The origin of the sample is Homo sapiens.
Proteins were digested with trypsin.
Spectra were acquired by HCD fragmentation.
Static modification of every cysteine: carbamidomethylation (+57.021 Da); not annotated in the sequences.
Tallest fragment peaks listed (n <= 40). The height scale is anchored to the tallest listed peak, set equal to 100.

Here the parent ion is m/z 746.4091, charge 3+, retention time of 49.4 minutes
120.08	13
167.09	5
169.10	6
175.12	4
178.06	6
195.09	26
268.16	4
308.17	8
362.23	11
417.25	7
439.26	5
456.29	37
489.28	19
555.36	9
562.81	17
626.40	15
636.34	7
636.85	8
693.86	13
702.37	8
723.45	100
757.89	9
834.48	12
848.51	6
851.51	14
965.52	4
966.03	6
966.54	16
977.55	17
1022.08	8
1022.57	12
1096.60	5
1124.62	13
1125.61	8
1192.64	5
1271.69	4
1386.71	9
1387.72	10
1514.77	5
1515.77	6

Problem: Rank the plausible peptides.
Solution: GHLTRLGLEFFDQPAVPLAR
ID confidence: near certain

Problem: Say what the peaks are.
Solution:
- 175.12: y1
- 456.29: y4
- 555.36: y5
- 626.40: y6
- 723.45: y7
- 362.23: y7^2
- 851.51: y8
- 966.54: y9
- 965.52: y17^2
- 195.09: b2
- 308.17: b3
- 848.51: b8
- 977.55: b9
- 489.28: b9^2
- 1124.62: b10
- 562.81: b10^2
- 1271.69: b11
- 636.34: b11^2
- 1386.71: b12
- 693.86: b12^2
- 1514.77: b13
- 757.89: b13^2
- 439.26: y4-NH3
- 834.48: y8-NH3
- 167.09: a2
- 169.10: int(PA)
- 268.16: int(PAV)
- 120.08: F immonium
- 636.85: b11^2 isotope
- 966.03: y17^2 isotope
- 1387.72: b12 isotope
- 1515.77: b13 isotope

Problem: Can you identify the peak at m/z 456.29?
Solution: The annotation at m/z 456.29 is y4, which stands for the last 4 residues (PLAR), charge 1+.